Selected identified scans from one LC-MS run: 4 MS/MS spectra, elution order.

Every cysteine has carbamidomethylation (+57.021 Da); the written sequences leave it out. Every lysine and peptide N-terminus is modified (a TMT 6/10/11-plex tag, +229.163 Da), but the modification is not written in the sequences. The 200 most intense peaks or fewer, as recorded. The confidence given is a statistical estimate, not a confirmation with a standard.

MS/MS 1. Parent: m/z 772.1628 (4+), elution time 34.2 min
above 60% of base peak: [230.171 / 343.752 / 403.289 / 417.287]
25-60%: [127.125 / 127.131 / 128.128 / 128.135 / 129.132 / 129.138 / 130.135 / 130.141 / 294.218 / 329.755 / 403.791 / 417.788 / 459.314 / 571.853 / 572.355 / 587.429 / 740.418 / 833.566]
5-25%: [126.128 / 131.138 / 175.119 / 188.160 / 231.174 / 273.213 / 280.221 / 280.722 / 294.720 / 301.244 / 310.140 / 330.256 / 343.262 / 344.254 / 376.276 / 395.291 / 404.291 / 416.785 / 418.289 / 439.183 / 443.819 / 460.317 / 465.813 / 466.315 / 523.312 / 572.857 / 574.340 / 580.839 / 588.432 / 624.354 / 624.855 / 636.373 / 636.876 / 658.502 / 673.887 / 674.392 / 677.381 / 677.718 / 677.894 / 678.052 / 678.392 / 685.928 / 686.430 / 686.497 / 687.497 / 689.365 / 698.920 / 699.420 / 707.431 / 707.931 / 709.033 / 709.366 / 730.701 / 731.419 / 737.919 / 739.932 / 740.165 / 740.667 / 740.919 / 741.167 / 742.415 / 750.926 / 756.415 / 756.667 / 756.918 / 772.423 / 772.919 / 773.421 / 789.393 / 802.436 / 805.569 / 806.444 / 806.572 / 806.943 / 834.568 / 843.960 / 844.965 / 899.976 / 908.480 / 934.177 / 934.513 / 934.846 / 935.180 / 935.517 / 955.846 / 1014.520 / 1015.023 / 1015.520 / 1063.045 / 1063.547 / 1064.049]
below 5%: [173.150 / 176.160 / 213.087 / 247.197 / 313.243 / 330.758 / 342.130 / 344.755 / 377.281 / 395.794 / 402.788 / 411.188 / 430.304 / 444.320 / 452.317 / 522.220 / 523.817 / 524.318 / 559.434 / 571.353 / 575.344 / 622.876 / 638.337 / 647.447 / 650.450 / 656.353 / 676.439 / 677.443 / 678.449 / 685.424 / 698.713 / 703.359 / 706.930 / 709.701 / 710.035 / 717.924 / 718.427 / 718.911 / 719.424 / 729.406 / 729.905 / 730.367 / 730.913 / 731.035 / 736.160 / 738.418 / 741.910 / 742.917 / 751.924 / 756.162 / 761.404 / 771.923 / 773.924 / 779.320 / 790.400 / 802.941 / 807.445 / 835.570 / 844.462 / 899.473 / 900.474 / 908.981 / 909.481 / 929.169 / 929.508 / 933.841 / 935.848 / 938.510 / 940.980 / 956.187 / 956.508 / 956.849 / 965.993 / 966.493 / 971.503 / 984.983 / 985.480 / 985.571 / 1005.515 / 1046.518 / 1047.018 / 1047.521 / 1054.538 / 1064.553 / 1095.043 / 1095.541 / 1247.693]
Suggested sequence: KVFPPDEM(ox)EQVSNKDDM(ox)K
Certainty: very high
Precursor error: -2.0 ppm | Share of listed intensity explained: 55% | Organism: Mus musculus | Stretches of unproven order: P5-D6, M8-V11, S12-D15
Peak identities:
tag reporter: 126.128
tag reporter: 127.125
tag reporter: 127.131
tag reporter: 128.128
tag reporter: 128.135
tag reporter: 129.132
tag reporter: 129.138
tag reporter: 130.135
tag reporter: 130.141
tag reporter: 131.138
whole tag: 230.171
whole tag 13C: 231.174
b1²⁺: 294.218
b1²⁺ 13C: 294.720
int(PPD): 310.140
int(PDE): 342.130
b2²⁺: 343.752
b2²⁺ 13C: 344.254
b2²⁺ 13C2: 344.755
y1: 376.276
y1 13C: 377.281
b3²⁺: 417.287
b3²⁺ 13C: 417.788
b3²⁺ 13C2: 418.289
int(PPDE): 439.183
y2-CH4SO: 459.314
y2-CH4SO 13C: 460.317
b4²⁺: 465.813
b4²⁺ 13C: 466.315
y2: 523.312
y2 13C: 524.318
a1: 559.434
b6²⁺: 571.853
b6²⁺ 13C: 572.355
b6²⁺ 13C2: 572.857
y3-CH4SO: 574.340
y3-CH4SO 13C: 575.344
b1: 587.429
b1 13C: 588.432
y7-CH4SO²⁺: 624.354
y7-CH4SO²⁺ 13C: 624.855
b7²⁺: 636.373
b7²⁺ 13C: 636.876
y3: 638.337
y7²⁺: 656.353
a2: 658.502
b2: 686.497
b2 13C: 687.497
y4-CH4SO: 689.365
p-CH4SO⁴⁺: 756.162
p-CH4SO⁴⁺ 13C: 756.415
p-CH4SO⁴⁺ 13C2: 756.667
p-CH4SO⁴⁺ 13C3: 756.918
y9-NH3²⁺: 761.404
a3: 805.569
a3 13C: 806.572
b3: 833.566
b3 13C: 834.568
b3 13C2: 835.570
y7-CH4SO: 1247.693

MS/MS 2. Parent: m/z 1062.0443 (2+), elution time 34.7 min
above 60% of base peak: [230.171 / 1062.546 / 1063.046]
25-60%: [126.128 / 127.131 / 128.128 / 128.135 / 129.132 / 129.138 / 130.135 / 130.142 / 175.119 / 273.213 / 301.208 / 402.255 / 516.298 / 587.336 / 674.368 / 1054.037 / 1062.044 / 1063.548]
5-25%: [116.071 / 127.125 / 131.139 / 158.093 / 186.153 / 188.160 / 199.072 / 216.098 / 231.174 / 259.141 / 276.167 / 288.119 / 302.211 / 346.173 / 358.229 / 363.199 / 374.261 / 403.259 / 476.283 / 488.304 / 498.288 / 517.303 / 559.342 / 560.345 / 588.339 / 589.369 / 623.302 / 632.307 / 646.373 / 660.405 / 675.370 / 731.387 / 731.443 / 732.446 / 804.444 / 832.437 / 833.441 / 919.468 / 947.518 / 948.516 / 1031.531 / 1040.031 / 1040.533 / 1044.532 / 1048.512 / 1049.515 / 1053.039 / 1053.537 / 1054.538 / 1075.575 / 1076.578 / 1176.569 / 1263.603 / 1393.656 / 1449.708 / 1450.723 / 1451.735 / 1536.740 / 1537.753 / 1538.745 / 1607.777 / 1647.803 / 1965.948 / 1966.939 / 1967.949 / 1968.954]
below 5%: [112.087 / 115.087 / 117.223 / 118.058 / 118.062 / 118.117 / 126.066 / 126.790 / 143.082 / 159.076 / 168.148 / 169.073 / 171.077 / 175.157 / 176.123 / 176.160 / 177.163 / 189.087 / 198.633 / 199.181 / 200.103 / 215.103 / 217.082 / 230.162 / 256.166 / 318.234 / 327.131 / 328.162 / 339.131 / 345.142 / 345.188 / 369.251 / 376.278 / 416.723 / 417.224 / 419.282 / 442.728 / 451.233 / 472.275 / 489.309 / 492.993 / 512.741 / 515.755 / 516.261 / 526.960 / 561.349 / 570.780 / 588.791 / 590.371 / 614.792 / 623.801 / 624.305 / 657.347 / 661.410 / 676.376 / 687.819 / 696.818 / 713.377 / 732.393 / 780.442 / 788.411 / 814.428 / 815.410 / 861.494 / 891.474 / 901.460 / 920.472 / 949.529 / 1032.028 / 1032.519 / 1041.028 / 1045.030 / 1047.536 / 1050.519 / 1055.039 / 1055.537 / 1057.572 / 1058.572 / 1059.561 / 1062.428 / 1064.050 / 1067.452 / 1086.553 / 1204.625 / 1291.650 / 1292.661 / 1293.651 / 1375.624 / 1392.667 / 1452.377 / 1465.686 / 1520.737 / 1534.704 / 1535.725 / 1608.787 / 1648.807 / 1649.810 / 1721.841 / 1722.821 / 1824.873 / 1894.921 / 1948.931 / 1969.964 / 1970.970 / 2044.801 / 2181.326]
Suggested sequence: ATNASGTSEQSEAALISTR
Certainty: very high
Precursor error: +1.7 ppm | Share of listed intensity explained: 85% | Organism: Mus musculus | Stretches of unproven order: none
Peak identities:
immonium R-NH3: 112.087
int(AA-CO): 115.087
tag reporter: 126.128
tag reporter: 127.125
tag reporter: 127.131
tag reporter: 128.128
tag reporter: 128.135
tag reporter: 129.132
tag reporter: 129.138
tag reporter: 130.135
tag reporter: 130.142
tag reporter: 131.139
int(AA): 143.082
y1-NH3: 158.093
int(AS): 159.076
int(TS-H2O): 171.077
y1: 175.119
y1 13C: 176.123
int(TS): 189.087
int(SE-H2O): 199.072
int(TN): 216.098
int(SE): 217.082
whole tag: 230.171
whole tag 13C: 231.174
int(AAL): 256.166
y2-NH3: 259.141
a1: 273.213
y2: 276.167
int(SEA): 288.119
b1: 301.208
b1 13C: 302.211
int(SEQ-H2O): 327.131
int(SEQ): 345.142
y3-H2O: 345.188
y3-NH3: 346.173
y3: 363.199
int(AALI): 369.251
a2: 374.261
b2: 402.255
b2 13C: 403.259
y4: 476.283
a3: 488.304
a3 13C: 489.309
b3-H2O: 498.288
b3: 516.298
b3 13C: 517.303
a4: 559.342
a4 13C: 560.345
a4 13C2: 561.349
b4: 587.336
b4 13C: 588.339
y5: 589.369
y5 13C: 590.371
a5: 646.373
b5-NH3: 657.347
y6: 660.405
y6 13C: 661.410
b5: 674.368
b5 13C: 675.370
b5 13C2: 676.376
b6-H2O: 713.377
b6: 731.387
y7: 731.443
b6 13C: 732.393
y7 13C: 732.446
a7: 804.444
b7-H2O: 814.428
b7-NH3: 815.410
b7: 832.437
b7 13C: 833.441
a8: 891.474
b8-H2O: 901.460
b8: 919.468
b8 13C: 920.472
y9: 947.518
y9 13C: 948.516
b9: 1048.512
b9 13C: 1049.515
b9 13C2: 1050.519
p-H2O²⁺: 1053.039
p-NH3²⁺: 1053.537
p-NH3²⁺ 13C: 1054.037
p-NH3²⁺ 13C2: 1054.538
p-NH3²⁺ 13C3: 1055.039
y10-H2O: 1057.572
p²⁺: 1062.044
p²⁺ 13C: 1062.546
p²⁺ 13C2: 1063.046
p²⁺ 13C3: 1063.548
y10: 1075.575
y10 13C: 1076.578
b10: 1176.569
y11: 1204.625
b11: 1263.603
y12: 1291.650
y12 13C: 1292.661
b12-NH3: 1375.624
y14: 1449.708
y14 13C: 1450.723
y14 13C2: 1451.735
y15: 1536.740
y15 13C: 1537.753
y15 13C2: 1538.745
y16: 1607.777
y16 13C: 1608.787
b15: 1647.803
b15 13C: 1648.807
b15 13C2: 1649.810
y17: 1721.841

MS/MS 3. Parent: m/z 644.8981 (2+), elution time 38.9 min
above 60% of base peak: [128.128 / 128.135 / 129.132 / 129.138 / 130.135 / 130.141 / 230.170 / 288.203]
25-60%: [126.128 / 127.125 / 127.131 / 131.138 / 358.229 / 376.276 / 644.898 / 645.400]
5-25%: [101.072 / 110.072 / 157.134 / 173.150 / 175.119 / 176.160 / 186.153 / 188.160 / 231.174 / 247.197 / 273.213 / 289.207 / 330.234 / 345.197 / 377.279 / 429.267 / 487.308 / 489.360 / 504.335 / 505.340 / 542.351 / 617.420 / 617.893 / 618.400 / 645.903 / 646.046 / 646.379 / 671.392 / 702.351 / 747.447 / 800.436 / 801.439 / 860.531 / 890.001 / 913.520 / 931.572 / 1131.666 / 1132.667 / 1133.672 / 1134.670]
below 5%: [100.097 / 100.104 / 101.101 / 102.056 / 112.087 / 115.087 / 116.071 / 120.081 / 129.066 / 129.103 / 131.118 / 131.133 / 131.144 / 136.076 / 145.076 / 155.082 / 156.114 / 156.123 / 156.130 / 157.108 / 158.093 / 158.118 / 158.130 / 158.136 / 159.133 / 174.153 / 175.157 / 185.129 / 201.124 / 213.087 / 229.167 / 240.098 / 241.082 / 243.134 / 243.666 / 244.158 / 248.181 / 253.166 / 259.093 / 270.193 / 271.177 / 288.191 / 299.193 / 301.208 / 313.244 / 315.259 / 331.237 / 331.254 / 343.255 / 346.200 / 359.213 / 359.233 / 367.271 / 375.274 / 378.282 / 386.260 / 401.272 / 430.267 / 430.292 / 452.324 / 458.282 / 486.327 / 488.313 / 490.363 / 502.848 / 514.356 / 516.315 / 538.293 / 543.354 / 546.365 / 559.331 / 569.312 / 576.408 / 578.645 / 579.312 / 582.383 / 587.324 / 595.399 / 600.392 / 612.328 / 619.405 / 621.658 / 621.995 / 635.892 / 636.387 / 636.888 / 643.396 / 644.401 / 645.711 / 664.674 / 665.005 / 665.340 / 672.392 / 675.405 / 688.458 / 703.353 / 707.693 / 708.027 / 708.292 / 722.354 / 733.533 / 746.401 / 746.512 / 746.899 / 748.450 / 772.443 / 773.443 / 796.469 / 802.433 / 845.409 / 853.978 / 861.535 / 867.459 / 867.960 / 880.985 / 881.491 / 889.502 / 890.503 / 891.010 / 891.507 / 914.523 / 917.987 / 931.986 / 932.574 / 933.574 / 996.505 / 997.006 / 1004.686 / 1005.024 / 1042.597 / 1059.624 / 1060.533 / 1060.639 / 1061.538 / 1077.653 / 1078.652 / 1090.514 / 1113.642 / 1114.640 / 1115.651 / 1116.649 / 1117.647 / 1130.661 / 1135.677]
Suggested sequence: QALEELK
Certainty: high
Precursor error: +1.0 ppm | Share of listed intensity explained: 69% | Organism: Mus musculus | Stretches of unproven order: none
Peak identities:
immonium Q: 101.072
immonium E: 102.056
tag reporter: 126.128
tag reporter: 127.125
tag reporter: 127.131
tag reporter: 128.128
tag reporter: 128.135
tag reporter: 129.132
tag reporter: 129.138
tag reporter: 130.135
tag reporter: 130.141
tag reporter: 131.133
tag reporter: 131.138
tag reporter: 131.144
whole tag: 230.170
whole tag 13C: 231.174
a1: 330.234
a1 13C: 331.237
b1: 358.229
b1 13C: 359.233
y1: 376.276
y1 13C: 377.279
y1 13C2: 378.282
a2: 401.272
b2: 429.267
b2 13C: 430.267
y2: 489.360
y2 13C: 490.363
a3: 514.356
b3: 542.351
b3 13C: 543.354
y3-H2O: 600.392
y3: 618.400
y3 13C: 619.405
p-H2O²⁺: 635.892
p-NH3²⁺: 636.387
p-NH3²⁺ 13C: 636.888
a4: 643.396
a4 13C: 644.401
p²⁺: 644.898
p²⁺ 13C: 645.400
p²⁺ 13C2: 645.903
b4: 671.392
b4 13C: 672.392
y4: 747.447
y4 13C: 748.450
a5: 772.443
a5 13C: 773.443
b5: 800.436
b5 13C: 801.439
y5: 860.531
y5 13C: 861.535
b6: 913.520
b6 13C: 914.523
y6: 931.572
y6 13C: 932.574
y6 13C2: 933.574

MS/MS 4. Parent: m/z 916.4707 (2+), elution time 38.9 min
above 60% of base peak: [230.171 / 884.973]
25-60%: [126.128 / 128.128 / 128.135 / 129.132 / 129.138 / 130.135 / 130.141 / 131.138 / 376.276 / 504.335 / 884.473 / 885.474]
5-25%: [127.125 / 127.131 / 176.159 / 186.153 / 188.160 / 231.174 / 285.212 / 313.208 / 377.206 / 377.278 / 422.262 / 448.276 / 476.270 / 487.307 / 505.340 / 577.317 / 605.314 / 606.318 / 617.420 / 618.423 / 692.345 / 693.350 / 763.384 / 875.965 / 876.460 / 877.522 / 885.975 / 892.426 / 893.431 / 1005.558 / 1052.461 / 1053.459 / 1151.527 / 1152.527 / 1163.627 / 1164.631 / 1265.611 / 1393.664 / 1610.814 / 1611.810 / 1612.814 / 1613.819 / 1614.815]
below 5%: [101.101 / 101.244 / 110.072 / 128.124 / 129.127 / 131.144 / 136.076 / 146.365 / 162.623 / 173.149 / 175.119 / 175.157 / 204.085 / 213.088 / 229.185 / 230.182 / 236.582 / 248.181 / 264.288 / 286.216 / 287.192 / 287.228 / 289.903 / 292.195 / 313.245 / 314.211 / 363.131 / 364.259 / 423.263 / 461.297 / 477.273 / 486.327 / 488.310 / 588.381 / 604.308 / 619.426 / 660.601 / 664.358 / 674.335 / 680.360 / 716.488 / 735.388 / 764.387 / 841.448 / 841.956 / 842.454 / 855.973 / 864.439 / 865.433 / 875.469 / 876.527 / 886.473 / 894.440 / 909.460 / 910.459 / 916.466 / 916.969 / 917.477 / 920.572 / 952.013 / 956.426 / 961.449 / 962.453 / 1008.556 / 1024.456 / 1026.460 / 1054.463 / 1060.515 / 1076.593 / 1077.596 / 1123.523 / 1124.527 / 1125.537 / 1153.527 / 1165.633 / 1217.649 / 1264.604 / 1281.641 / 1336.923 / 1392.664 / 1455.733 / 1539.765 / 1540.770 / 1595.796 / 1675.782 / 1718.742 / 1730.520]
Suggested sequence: M(ox)YESAECVIQK
Certainty: very high
Precursor error: +0.4 ppm | Share of listed intensity explained: 79% | Organism: Mus musculus | Stretches of unproven order: Y2-E3
Peak identities:
tag reporter: 126.128
tag reporter: 127.125
tag reporter: 127.131
tag reporter: 128.124
tag reporter: 128.128
tag reporter: 128.135
tag reporter: 129.127
tag reporter: 129.132
tag reporter: 129.138
tag reporter: 130.135
tag reporter: 130.141
tag reporter: 131.138
tag reporter: 131.144
immonium Y: 136.076
whole tag: 230.171
whole tag 13C: 231.174
y1: 376.276
b1: 377.206
y1 13C: 377.278
b2-CH4SO: 476.270
b2-CH4SO 13C: 477.273
y2-H2O: 486.327
y2-NH3: 487.307
y2-NH3 13C: 488.310
y2: 504.335
y2 13C: 505.340
b3-CH4SO: 605.314
b3-CH4SO 13C: 606.318
y3: 617.420
y3 13C: 618.423
y3 13C2: 619.426
b4-CH4SO: 692.345
b4-CH4SO 13C: 693.350
y4: 716.488
b5-CH4SO: 763.384
b5-CH4SO 13C: 764.387
y5: 876.527
p-CH4SO²⁺: 884.473
p-CH4SO²⁺ 13C: 884.973
p-CH4SO²⁺ 13C2: 885.474
p-CH4SO²⁺ 13C3: 885.975
b6-CH4SO: 892.426
b6-CH4SO 13C: 893.431
b6-CH4SO 13C2: 894.440
p²⁺: 916.466
p²⁺ 13C: 916.969
p²⁺ 13C2: 917.477
b6: 956.426
y6: 1005.558
b7-CH4SO: 1052.461
b7-CH4SO 13C: 1053.459
b7-CH4SO 13C2: 1054.463
y7: 1076.593
y7 13C: 1077.596
b8-CH4SO: 1151.527
b8-CH4SO 13C: 1152.527
b8-CH4SO 13C2: 1153.527
y8: 1163.627
y8 13C: 1164.631
y8 13C2: 1165.633
b9-CH4SO: 1264.604
b10-CH4SO: 1392.664
y10: 1455.733

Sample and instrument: The sample was sourced from Mus musculus. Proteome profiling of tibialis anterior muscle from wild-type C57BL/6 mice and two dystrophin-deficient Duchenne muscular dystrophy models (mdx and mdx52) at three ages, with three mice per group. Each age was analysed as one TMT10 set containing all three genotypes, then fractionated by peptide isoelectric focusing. Sample details: strain: C57BL/6 background; material: tibialis anterior muscle; health: mixed: healthy and Duchenne muscular dystrophy models; time: 16 weeks of age; multiplexed genotypes: wild type, mdx, mdx52 (3 mice each); fraction: IEF fraction 52. Protein cleavage by trypsin. MS2 spectra: HCD, acquired on Q Exactive.